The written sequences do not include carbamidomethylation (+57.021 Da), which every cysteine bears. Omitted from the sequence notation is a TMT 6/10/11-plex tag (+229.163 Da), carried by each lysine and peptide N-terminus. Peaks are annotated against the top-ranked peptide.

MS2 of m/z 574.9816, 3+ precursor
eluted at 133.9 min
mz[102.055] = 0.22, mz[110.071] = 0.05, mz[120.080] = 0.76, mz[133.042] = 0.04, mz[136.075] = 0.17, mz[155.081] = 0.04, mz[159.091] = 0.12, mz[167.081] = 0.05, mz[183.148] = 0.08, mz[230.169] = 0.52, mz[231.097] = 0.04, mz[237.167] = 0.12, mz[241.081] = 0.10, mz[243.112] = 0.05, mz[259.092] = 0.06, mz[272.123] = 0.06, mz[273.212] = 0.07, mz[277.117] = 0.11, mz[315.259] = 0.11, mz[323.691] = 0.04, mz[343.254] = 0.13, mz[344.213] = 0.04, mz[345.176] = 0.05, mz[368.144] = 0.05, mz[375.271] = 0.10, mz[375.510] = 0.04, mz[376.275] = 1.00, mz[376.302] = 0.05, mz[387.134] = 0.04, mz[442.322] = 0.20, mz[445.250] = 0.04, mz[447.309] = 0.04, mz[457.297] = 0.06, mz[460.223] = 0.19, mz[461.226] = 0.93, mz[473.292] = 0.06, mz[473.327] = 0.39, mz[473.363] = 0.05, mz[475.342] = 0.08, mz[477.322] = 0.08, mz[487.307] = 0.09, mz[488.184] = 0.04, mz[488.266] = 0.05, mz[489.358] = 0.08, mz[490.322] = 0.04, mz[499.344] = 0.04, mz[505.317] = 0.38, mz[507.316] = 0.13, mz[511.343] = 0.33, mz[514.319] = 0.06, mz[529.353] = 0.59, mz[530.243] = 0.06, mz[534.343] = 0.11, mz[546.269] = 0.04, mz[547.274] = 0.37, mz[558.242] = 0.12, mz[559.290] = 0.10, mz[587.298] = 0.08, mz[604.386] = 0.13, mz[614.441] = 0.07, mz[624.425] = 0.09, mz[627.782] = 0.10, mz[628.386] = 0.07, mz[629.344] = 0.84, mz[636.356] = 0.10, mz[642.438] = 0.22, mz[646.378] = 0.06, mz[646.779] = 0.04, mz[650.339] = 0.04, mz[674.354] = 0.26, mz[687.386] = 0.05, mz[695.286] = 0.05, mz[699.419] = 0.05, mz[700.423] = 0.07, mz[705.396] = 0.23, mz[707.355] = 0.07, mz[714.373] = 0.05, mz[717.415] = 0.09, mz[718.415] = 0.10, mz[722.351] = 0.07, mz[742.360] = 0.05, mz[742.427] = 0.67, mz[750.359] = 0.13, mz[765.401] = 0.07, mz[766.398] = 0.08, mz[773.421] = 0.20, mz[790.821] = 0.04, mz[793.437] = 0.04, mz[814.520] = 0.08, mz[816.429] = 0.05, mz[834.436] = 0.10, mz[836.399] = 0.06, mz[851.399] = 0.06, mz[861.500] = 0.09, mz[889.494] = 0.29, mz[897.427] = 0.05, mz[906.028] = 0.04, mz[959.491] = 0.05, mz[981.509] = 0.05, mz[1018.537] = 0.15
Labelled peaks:
y1 +K: 376.275
y2 +E: 505.317
y4 +EA: 705.396
y5 +E: 834.436
y6 +F: 981.509
b1 +N: 344.213
b2 +I: 457.297
b3 +G: 514.319
b4 +D: 629.344
b5 +L: 742.427
b6 +F: 889.494
b7 +E: 1018.537
y2-H2O: 487.307
y4-H2O: 687.386
y5-H2O: 816.429
a6: 861.500
immonium E: 102.055
immonium F: 120.080
whole tag: 230.169
First choice: NIGDLFEEAEK
How sure: high, 99%
Elemental formula: C71[13C]8H125N15[15N]2O25
Calculated monoisotopic mass: 1721.9242 Da
Bond coverage: 9 of 10
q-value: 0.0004
From protein: Laminin subunit beta 1 (LAMB1, A0ABI7X5Y1)
Order not shown by the fragments: E8-A9

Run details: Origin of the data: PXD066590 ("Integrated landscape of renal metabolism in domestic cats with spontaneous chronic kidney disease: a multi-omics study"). Sample source (organism): Felis catus. Recorded for this sample: material: kidney cortex. Protease used: trypsin. Instrument | Orbitrap Fusion Lumos.